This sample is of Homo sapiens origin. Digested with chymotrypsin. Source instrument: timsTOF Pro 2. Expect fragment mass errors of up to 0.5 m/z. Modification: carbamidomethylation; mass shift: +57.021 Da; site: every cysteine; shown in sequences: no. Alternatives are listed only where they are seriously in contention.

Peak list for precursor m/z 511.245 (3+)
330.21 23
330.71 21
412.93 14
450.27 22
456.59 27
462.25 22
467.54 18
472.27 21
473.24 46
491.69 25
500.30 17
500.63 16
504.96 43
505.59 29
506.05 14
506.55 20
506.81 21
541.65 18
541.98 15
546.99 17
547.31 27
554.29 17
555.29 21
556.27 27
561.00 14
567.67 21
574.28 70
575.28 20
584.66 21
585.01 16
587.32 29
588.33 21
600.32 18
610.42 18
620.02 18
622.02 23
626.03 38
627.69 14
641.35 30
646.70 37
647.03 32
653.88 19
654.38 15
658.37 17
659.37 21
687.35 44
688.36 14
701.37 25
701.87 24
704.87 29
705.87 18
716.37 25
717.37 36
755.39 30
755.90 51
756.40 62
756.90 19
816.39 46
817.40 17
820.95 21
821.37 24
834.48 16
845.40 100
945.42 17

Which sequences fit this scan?
  SGGRDTIEEHRQF | 99%

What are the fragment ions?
{"a4": 330.21, "y3": 450.27, "b5 or b9^2+": 473.24, "b10^2+": 541.98, "b6-H2O": 556.27, "b6": 574.28, "b6 13C": 575.28, "y4": 587.32, "b11^2+": 620.02, "b7": 687.35, "b7 13C": 688.36, "y5": 716.37, "b8": 816.39, "b8 13C": 817.40, "y6": 845.40, "b9": 945.42}

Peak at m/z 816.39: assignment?
The peak at m/z 816.39 is the ion b8, which here means the first 8 residues (SGGRDTIE), charge 1+.

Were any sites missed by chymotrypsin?
No.